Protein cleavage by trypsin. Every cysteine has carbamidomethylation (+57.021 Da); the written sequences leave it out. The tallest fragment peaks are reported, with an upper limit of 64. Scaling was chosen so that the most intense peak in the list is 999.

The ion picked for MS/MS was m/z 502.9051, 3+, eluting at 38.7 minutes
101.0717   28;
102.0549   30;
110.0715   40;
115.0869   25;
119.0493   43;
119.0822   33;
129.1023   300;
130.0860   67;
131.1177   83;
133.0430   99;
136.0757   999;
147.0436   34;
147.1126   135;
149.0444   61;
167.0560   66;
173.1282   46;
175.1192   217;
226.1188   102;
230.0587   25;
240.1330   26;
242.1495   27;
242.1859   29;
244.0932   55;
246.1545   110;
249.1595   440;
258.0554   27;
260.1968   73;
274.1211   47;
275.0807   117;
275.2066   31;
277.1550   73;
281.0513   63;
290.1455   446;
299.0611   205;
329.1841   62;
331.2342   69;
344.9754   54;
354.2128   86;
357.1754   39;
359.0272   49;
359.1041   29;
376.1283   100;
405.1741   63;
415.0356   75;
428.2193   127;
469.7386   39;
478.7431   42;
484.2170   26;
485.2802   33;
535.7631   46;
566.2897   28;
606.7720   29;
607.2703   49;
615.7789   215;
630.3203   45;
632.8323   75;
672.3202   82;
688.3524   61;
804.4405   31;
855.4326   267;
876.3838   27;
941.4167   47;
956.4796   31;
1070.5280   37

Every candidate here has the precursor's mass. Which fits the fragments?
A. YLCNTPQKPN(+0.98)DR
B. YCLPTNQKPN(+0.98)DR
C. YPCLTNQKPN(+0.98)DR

A (YLCNTPQKPN(+0.98)DR). Matched b and y ions: 13 for A, 7 for B and 5 for C.

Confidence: near certain, 99%
Annotated peaks: {"Q immonium": 101.0717, "C(cam) immonium": 133.0430, "Y immonium": 136.0757, "y_1": 175.1192, "int(PQ)": 226.1188, "a_2": 249.1595, "int(LC)": 274.1211, "int(CN)": 275.0807, "b_2": 277.1550, "y_2": 290.1455, "int(PQK)": 354.2128, "int(CNT)": 376.1283, "y_3": 405.1741, "y_7++": 428.2193, "y_8-H2O++": 469.7386, "y_8++": 478.7431, "y_4-H2O": 484.2170, "y_9++": 535.7631, "int(PQKPN(+0.98))": 566.2897, "y_10-H2O++": 606.7720, "y_10-NH3++": 607.2703, "y_10++": 615.7789, "y_5": 630.3203, "y_11++": 672.3202, "y_7": 855.4326, "y_8": 956.4796, "y_9": 1070.5280}